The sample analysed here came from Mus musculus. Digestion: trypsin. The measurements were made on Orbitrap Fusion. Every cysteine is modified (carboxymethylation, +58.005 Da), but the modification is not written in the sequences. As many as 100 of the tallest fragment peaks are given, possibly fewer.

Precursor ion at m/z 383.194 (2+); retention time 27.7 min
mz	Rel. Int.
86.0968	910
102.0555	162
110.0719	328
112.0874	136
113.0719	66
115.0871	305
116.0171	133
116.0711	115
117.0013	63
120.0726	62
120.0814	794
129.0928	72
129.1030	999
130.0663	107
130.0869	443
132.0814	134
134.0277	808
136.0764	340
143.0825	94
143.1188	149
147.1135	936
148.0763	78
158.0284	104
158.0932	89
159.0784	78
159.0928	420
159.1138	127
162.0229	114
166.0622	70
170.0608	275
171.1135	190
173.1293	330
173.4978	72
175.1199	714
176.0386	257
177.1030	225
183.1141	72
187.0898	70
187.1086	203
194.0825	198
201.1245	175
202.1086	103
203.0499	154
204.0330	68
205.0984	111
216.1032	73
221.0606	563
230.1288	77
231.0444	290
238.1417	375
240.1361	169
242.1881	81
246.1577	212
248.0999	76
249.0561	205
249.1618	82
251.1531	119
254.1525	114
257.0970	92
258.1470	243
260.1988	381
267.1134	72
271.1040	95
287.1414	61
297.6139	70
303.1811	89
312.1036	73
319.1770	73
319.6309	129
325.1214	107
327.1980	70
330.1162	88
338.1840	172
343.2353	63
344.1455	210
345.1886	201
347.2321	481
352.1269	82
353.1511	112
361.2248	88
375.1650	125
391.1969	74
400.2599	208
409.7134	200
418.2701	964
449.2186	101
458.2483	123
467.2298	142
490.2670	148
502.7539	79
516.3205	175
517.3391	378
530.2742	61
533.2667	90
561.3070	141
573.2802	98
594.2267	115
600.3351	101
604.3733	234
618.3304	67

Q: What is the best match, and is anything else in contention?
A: CSVASIK
Confidence: almost certain, 99%

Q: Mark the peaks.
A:
- 86.0968: imm L/I
- 129.1030: y1-H2O
- 130.0869: y1-NH3
- 134.0277: a1
- 147.1135: y1
- 201.1245: y4-NH3 2+
- 221.0606: a2
- 231.0444: b2-H2O
- 240.1361: internal SVA-H2O
- 242.1881: y2-H2O
- 249.0561: b2
- 258.1470: internal SVA
- 260.1988: y2
- 330.1162: b3-H2O
- 347.2321: y3
- 400.2599: y4-H2O
- 418.2701: y4
- 517.3391: y5
- 604.3733: y6

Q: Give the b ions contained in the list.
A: b2.